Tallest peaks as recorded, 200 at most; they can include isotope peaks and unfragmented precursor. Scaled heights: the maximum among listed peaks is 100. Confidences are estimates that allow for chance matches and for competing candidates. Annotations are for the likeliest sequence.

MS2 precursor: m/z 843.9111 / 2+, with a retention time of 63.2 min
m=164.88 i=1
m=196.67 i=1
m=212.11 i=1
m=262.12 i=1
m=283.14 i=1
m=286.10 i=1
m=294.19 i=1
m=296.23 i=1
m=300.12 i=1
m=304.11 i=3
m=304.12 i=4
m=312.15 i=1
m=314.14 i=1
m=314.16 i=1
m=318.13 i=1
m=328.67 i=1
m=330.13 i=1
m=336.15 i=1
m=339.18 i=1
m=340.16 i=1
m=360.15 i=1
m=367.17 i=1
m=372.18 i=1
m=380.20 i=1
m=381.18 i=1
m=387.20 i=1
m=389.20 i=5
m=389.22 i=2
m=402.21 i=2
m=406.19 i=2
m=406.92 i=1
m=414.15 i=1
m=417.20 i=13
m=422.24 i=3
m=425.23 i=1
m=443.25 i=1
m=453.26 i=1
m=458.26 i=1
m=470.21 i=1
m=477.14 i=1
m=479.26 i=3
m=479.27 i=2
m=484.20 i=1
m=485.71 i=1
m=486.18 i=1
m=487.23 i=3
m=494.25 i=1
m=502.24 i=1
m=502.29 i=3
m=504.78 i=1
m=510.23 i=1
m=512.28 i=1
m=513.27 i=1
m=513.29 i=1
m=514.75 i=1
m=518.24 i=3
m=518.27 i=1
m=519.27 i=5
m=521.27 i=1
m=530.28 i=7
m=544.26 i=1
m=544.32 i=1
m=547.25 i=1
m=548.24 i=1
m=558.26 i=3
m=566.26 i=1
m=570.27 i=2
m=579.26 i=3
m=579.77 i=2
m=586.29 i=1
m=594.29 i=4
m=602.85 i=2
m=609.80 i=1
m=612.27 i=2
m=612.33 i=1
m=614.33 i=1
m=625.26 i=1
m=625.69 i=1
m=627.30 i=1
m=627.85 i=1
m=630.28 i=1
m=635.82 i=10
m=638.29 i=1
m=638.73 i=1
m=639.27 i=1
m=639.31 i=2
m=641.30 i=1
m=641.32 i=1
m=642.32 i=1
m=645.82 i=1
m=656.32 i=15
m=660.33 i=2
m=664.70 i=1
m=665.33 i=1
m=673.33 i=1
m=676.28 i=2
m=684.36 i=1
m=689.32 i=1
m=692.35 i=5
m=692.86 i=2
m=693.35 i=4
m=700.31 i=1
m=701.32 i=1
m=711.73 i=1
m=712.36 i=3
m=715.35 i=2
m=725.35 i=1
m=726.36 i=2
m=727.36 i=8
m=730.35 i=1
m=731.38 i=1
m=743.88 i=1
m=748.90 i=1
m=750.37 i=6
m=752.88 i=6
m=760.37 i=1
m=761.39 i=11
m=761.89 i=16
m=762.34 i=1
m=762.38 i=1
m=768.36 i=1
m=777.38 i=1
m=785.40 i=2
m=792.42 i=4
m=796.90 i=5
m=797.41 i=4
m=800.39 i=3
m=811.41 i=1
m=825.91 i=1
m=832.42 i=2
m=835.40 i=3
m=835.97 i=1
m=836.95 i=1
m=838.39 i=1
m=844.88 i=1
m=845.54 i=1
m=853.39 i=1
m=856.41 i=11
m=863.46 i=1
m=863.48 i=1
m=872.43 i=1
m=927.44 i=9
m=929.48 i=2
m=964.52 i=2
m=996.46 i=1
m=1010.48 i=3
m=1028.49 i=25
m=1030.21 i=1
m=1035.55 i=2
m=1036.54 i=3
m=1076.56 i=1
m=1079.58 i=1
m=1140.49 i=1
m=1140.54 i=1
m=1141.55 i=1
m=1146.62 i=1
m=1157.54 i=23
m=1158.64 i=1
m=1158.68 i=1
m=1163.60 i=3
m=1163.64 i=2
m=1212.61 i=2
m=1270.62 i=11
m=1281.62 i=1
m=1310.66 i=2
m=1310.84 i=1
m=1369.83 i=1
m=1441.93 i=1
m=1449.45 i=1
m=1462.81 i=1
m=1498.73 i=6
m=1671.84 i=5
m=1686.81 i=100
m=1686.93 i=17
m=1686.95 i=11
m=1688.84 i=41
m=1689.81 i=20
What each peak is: b(3)-H2O = 286.10, b(3) = 304.12, a(4) = 389.20, y(3) = 406.19, b(4) = 417.20, internal-TDLI = 443.25, y(4)-NH3 = 502.24, a(5) = 502.29, b(5)-H2O = 512.28, y(9) 2+ = 514.75, y(4) = 519.27, b(5) = 530.28, y(10)-H2O 2+ = 570.27, y(10) 2+ = 579.26, y(10) 2+ iso1 = 579.77, y(11)-NH3 2+ = 627.30, y(11) 2+ = 635.82, y(5)-NH3 = 639.31, b(12) 2+ = 641.32, y(5) = 656.32, y(12) 2+ = 692.35, y(12) 2+ iso1 = 692.86, y(6) = 727.36, b(7) = 760.37, y(14) 2+ = 800.39, parent-NH3 2+ = 835.40, y(7)-H2O = 838.39, y(7) = 856.41, y(8) = 927.44, y(9)-H2O = 1010.48, y(9) = 1028.49, y(10)-NH3 = 1140.49, y(10) = 1157.54, y(11) = 1270.62, b(12) = 1281.62, y(13) = 1498.73, parent = 1686.81
Likeliest peptide: STDLIETAEAHLAC[+57.0215]R
Posterior probability: 99%
Next best: n/a
Modifications: carbamidomethylation on C14
Elemental formula: C69H115N21O26S
Mass error: +2.0 ppm
Matched intensity: 49%
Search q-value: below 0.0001
Measured neutral mass: 1685.808 Da

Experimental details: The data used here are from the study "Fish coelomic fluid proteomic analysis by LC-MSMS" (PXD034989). enzyme=trypsin. For these measurements the instrument was timsTOF Pro.